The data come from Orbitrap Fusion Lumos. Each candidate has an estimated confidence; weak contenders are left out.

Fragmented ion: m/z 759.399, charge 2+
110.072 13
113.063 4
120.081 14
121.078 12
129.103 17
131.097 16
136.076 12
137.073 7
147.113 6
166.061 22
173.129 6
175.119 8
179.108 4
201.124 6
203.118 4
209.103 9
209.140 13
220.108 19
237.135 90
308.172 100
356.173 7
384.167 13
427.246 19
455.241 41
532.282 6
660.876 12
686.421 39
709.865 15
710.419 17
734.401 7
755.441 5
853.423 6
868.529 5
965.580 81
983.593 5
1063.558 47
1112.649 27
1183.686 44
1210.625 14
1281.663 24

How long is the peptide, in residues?
The peptide is 13 residues long.

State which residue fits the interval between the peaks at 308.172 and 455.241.
The residue mass of phenylalanine (F) is 147.068, which matches the gap of 147.069.

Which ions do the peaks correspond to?
110.072 = H immonium; 120.081 = F immonium; 173.129 = int. SL-CO; 175.119 = y1; 201.124 = int. SL; 209.103 = int. HA; 209.140 = a2; 237.135 = b2; 308.172 = b3; 356.173 = int. HAF; 427.246 = a4; 455.241 = b4; 532.282 = y9^2+; 660.876 = y12-H3PO4^2+; 686.421 = y6; 709.865 = y12^2+; 734.401 = b7-H3PO4; 755.441 = y7-H3PO4; 853.423 = y7; 868.529 = y8-H3PO4; 965.580 = y9-H3PO4; 1063.558 = y9; 1112.649 = y10-H3PO4; 1183.686 = y11-H3PO4; 1210.625 = y10; 1281.663 = y11

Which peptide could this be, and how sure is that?
* VHAFPLS[Phospho]PTSLLR (prob. 0.99)

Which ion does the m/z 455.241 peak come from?
m/z 455.241 represents b4, namely the first 4 residues (VHAF), charge 1+.

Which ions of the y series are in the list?
y1, y6, y7, y9, y10, y11 and y12.